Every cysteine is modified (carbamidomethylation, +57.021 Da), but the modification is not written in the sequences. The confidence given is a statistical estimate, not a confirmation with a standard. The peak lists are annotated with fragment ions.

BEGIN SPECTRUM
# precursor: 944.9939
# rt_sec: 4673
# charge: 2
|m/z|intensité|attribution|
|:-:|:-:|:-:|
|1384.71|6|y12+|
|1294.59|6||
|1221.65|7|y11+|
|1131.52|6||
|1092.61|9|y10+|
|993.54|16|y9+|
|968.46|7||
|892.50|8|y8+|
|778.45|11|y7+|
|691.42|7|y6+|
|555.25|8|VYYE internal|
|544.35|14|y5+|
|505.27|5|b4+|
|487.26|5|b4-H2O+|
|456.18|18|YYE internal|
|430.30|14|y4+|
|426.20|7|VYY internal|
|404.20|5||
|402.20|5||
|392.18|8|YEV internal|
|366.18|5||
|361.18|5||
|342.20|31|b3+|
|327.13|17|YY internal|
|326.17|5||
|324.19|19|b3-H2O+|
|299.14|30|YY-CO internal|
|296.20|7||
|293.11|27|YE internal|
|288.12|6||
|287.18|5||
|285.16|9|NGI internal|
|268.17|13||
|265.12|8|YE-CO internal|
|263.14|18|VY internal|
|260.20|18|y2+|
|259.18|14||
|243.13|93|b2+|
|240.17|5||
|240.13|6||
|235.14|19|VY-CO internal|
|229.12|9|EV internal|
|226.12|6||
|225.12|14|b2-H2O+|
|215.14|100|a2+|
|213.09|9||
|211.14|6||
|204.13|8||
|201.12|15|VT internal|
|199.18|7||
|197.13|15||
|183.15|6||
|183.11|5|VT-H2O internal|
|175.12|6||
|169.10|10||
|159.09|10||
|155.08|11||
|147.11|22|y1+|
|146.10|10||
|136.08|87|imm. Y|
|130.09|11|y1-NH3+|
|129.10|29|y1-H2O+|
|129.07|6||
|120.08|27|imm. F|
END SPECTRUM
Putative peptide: EIVYYEVTNSFNGILK 99%
PTMs: none
Mass error: +6.0 ppm
Bond coverage: 13 of 15
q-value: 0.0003
Protein match: Nudix hydrolase domain-containing protein (TDE_1956, Q73LA9)
Residues: 4-19
Species: Treponema denticola
Precursor neutral mass: 1887.973 Da
Residues whose order the peaks leave open: E1-I2, G13-I14

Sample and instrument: Species sampled: Treponema denticola ATCC 35405. Enzyme: trypsin. Mass spectrometer Q Exactive, fragmentation HCD.